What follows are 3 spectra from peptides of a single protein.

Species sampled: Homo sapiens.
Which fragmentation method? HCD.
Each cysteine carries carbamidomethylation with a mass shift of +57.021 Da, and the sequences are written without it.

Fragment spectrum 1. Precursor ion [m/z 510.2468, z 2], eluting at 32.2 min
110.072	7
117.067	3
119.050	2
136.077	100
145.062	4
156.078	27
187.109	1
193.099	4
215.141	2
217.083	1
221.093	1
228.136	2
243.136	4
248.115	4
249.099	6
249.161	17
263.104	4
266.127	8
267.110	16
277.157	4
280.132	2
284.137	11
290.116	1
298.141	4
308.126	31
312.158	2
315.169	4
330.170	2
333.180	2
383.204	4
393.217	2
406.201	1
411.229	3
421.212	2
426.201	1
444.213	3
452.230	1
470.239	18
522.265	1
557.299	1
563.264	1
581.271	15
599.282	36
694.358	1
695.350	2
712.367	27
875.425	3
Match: SGYIESVQH [confident]
Ion assignments:
- imm H, 110.072
- a(2), 117.067
- imm Y, 136.077
- b(2), 145.062
- y(1), 156.078
- internal-SV, 187.109
- internal-GY-CO, 193.099
- internal-IE-CO, 215.141
- internal-ES, 217.083
- internal-GY, 221.093
- internal-VQ, 228.136
- internal-IE, 243.136
- internal-YI-CO, 249.161
- y(2)-H2O, 266.127
- y(2)-NH3, 267.110
- internal-YI, 277.157
- a(3), 280.132
- y(2), 284.137
- b(3)-H2O, 290.116
- b(3), 308.126
- internal-IES-H2O, 312.158
- internal-SVQ, 315.169
- internal-IES, 330.170
- y(3), 383.204
- a(4), 393.217
- internal-YIE, 406.201
- b(4), 421.212
- internal-ESVQ, 444.213
- y(4)-H2O, 452.230
- y(4), 470.239
- y(5)-H2O, 581.271
- y(5), 599.282
- y(6)-H2O, 694.358
- y(6), 712.367
- y(7), 875.425

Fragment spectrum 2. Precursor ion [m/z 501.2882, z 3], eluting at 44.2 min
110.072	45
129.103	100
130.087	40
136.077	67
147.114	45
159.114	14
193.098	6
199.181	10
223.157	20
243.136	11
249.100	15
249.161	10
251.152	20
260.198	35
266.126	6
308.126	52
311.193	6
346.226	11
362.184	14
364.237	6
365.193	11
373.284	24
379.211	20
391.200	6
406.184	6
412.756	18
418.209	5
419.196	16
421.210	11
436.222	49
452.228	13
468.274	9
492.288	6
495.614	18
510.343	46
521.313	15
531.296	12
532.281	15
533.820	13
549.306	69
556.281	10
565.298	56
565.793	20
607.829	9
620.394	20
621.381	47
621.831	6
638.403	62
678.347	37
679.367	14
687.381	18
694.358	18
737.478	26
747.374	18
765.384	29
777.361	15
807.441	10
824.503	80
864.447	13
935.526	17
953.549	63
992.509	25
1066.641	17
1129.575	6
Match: KSGYIESVQHILK [confident]
Ion assignments:
- imm H, 110.072
- y(1)-H2O, 129.103
- y(1)-NH3, 130.087
- imm Y, 136.077
- y(1), 147.114
- internal-HI-CO, 223.157
- internal-IE, 243.136
- internal-HI, 251.152
- y(2), 260.198
- internal-QH, 266.126
- internal-SGY, 308.126
- y(5)-NH3 2+, 311.193
- internal-HIL, 364.237
- internal-VQH, 365.193
- y(3), 373.284
- internal-QHI, 379.211
- y(7) 2+, 412.756
- b(4)-H2O, 418.209
- b(4)-NH3, 419.196
- internal-SGYI, 421.210
- b(4), 436.222
- internal-SVQH, 452.228
- y(8)-H2O 2+, 468.274
- p-NH3 3+, 495.614
- y(4), 510.343
- a(5), 521.313
- b(5)-H2O, 531.296
- b(5)-NH3, 532.281
- y(9) 2+, 533.820
- b(5), 549.306
- b(10)-H2O 2+, 556.281
- y(5)-NH3, 621.381
- b(11) 2+, 621.831
- y(5), 638.403
- b(6), 678.347
- y(12) 2+, 687.381
- y(6), 737.478
- b(7)-H2O, 747.374
- b(7), 765.384
- y(7), 824.503
- b(8), 864.447
- y(8), 953.549
- b(9), 992.509
- y(9), 1066.641
- b(10), 1129.575

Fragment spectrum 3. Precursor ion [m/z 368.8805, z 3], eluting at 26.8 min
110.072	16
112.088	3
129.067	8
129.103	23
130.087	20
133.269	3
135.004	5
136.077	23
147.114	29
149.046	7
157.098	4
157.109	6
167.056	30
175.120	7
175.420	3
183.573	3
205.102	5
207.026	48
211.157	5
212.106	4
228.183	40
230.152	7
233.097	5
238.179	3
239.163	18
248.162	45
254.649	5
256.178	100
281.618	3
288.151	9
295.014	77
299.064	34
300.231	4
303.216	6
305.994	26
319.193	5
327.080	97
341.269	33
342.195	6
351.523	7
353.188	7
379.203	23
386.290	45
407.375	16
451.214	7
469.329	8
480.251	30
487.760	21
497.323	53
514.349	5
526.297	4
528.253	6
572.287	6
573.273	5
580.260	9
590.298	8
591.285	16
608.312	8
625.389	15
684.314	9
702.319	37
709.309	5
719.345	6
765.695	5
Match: RVLQQTMTK [confident]
Ion assignments:
- imm R-NH3, 112.088
- y(1)-H2O, 129.103
- y(1)-NH3, 130.087
- y(1), 147.114
- a(2), 228.183
- y(2)-H2O, 230.152
- y(2), 248.162
- b(2), 256.178
- a(3), 341.269
- y(3), 379.203
- a(4), 469.329
- y(4), 480.251
- b(4), 497.323
- y(5)-H2O, 590.298
- y(5)-NH3, 591.285
- y(5), 608.312
- b(5), 625.389
- y(6)-NH3, 719.345

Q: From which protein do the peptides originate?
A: Mitochondrial genome maintenance exonuclease 1 (MGME1, Q9BQP7).

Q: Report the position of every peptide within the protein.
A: RVLQQTMTK (135-143), KSGYIESVQHILK (202-214), SGYIESVQH (203-211).

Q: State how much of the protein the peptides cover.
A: The protein has 344 residues and they cover 22 of them (6%).